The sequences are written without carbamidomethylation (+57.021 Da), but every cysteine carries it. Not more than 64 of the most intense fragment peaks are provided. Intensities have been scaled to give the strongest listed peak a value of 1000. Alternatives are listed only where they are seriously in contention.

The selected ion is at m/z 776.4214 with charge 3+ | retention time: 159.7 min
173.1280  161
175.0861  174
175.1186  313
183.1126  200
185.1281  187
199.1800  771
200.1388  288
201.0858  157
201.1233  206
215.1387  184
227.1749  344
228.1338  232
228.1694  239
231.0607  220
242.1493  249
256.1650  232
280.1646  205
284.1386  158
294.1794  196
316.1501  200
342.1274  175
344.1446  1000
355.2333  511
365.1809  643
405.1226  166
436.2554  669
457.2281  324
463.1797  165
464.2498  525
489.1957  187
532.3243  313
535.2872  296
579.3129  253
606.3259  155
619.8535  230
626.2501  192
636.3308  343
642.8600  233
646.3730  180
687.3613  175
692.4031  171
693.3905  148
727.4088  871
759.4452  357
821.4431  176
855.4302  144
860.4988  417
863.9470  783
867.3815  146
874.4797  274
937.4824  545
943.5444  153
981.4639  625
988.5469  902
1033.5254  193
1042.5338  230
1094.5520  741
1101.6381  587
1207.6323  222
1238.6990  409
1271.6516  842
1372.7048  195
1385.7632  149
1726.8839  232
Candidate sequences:
  IIQVFPDEFHLQTLNPFLR (prob. 99%)
Modified residues: none
Formula: C111H167N27O28
Theoretical neutral mass: 2326.2474 Da
Precursor error: -2.2 ppm
Intensity explained: 37%
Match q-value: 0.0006
Protein's organism: Mus musculus
Specificity: one end was not made by the enzyme
Labelled peaks:
173.1280  161 "unknown"
175.0861  174 "unknown"
175.1186  313 "y(1)"
183.1126  200 "unknown"
185.1281  187 "unknown"
199.1800  771 "a(2)"
200.1388  288 "unknown"
201.0858  157 "unknown"
201.1233  206 "unknown"
215.1387  184 "unknown"
227.1749  344 "b(2)"
228.1338  232 "unknown"
228.1694  239 "unknown"
231.0607  220 "unknown"
242.1493  249 "unknown"
256.1650  232 "unknown"
280.1646  205 "unknown"
284.1386  158 "unknown"
294.1794  196 "unknown"
316.1501  200 "unknown"
342.1274  175 "int(PDE)"
344.1446  1000 "unknown"
355.2333  511 "b(3)"
365.1809  643 "unknown"
405.1226  166 "unknown"
436.2554  669 "unknown"
457.2281  324 "unknown"
463.1797  165 "unknown"
464.2498  525 "unknown"
489.1957  187 "int(FPDE)"
532.3243  313 "y(4)"
535.2872  296 "unknown"
579.3129  253 "unknown"
606.3259  155 "unknown"
619.8535  230 "y(10)++"
626.2501  192 "unknown"
636.3308  343 "unknown"
642.8600  233 "unknown"
646.3730  180 "y(5)"
687.3613  175 "unknown"
692.4031  171 "unknown"
693.3905  148 "y(11)++"
727.4088  871 "unknown"
759.4452  357 "y(6)"
821.4431  176 "unknown"
855.4302  144 "y(14)-NH3++"
860.4988  417 "y(7)"
863.9470  783 "y(14)++"
867.3815  146 "unknown"
874.4797  274 "unknown"
937.4824  545 "y(15)++"
943.5444  153 "unknown"
981.4639  625 "unknown"
988.5469  902 "y(8)"
1033.5254  193 "unknown"
1042.5338  230 "y(17)-NH3++"
1094.5520  741 "unknown"
1101.6381  587 "y(9)"
1207.6323  222 "unknown"
1238.6990  409 "y(10)"
1271.6516  842 "unknown"
1372.7048  195 "unknown"
1385.7632  149 "y(11)"
1726.8839  232 "y(14)"

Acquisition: Taxon: Mus musculus. Sample conditions: genotype: wild type. Digestion: trypsin. Fragmentation by HCD; spectra measured on Q Exactive Plus.